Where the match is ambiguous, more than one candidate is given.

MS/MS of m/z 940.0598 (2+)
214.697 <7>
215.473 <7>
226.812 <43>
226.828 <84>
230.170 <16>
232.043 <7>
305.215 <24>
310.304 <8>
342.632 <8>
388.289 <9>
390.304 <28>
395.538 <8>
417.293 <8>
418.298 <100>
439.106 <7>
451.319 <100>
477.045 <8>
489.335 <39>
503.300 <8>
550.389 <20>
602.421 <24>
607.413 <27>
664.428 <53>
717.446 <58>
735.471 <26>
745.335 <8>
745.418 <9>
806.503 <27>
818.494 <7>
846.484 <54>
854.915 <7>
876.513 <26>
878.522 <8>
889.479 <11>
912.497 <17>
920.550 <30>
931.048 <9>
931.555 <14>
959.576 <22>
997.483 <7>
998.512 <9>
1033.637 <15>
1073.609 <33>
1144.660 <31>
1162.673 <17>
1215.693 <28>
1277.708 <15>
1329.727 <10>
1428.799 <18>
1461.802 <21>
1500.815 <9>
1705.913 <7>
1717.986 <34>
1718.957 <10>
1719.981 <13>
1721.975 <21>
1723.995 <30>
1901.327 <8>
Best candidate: [TMTpro]-LALDEINAAGGVK[TMTpro] - 99%
Mods: a TMTpro tag on the N-terminus and a TMTpro tag on K13
Formula: C71[13C]14H145N17[15N]4O25
Monoisotopic mass: 1878.1072 Da
Mass error: -1.1 ppm
Backbone bonds with an ion: 12 of 12
Precursor neutral mass: 1878.105 Da
Marked peaks:
214.697 <7> unassigned
215.473 <7> unassigned
226.812 <43> unassigned
226.828 <84> unassigned
230.170 <16> unassigned
232.043 <7> unassigned
305.215 <24> cleaved tag
310.304 <8> unassigned
342.632 <8> unassigned
388.289 <9> unassigned
390.304 <28> a1
395.538 <8> unassigned
417.293 <8> unassigned
418.298 <100> b1
439.106 <7> unassigned
451.319 <100> y1
477.045 <8> unassigned
489.335 <39> b2
503.300 <8> unassigned
550.389 <20> y2
602.421 <24> b3
607.413 <27> y3
664.428 <53> y4
717.446 <58> b4
735.471 <26> y5
745.335 <8> unassigned
745.418 <9> unassigned
806.503 <27> y6
818.494 <7> a5
846.484 <54> b5
854.915 <7> unassigned
876.513 <26> unassigned
878.522 <8> unassigned
889.479 <11> unassigned
912.497 <17> unassigned
920.550 <30> y7
931.048 <9> parent-H2O++
931.555 <14> parent-NH3++
959.576 <22> b6
997.483 <7> unassigned
998.512 <9> unassigned
1033.637 <15> y8
1073.609 <33> b7
1144.660 <31> b8
1162.673 <17> y9
1215.693 <28> b9
1277.708 <15> y10
1329.727 <10> b11
1428.799 <18> b12
1461.802 <21> y12
1500.815 <9> unassigned
1705.913 <7> unassigned
1717.986 <34> unassigned
1718.957 <10> unassigned
1719.981 <13> unassigned
1721.975 <21> unassigned
1723.995 <30> unassigned
1901.327 <8> unassigned

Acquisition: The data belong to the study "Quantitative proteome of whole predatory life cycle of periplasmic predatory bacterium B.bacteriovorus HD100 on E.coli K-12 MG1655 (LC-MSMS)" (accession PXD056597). The sample was obtained from Bdellovibrio bacteriovorus HD100. Sample conditions: strain: HD100 and K-12 MG1655; material: cell pellet; genotype: wild type; medium: Ca/HEPES buffer. The peptides result from digestion with trypsin. The measurements were made on Orbitrap Fusion Lumos.